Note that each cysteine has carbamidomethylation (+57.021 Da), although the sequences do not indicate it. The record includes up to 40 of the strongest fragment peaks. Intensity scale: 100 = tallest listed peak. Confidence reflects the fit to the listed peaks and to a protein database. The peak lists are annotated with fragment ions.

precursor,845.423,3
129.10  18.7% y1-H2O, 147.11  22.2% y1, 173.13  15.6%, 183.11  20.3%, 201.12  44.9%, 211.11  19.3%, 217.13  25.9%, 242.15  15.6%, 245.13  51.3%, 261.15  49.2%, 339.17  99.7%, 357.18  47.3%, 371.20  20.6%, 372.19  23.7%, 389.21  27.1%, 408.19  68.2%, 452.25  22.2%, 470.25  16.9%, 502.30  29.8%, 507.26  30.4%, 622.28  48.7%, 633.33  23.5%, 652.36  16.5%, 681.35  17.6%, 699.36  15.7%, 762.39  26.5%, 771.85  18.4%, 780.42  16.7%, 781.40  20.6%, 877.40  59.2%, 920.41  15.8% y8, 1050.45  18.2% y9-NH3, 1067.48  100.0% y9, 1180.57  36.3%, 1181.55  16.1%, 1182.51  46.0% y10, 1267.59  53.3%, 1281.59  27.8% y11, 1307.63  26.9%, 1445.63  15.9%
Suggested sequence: [Carbamyl]-RIGMTRKFGYVDFESAEDLEK (confidence 90%)
Modified residues: carbamylation on the N-terminus
Calculated monoisotopic mass: 2533.2271 Da
Matched intensity: 19%
Protein's organism: Homo sapiens
Observed mass: 2533.247 Da

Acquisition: Source species: Homo sapiens. The method of fragmentation was HCD.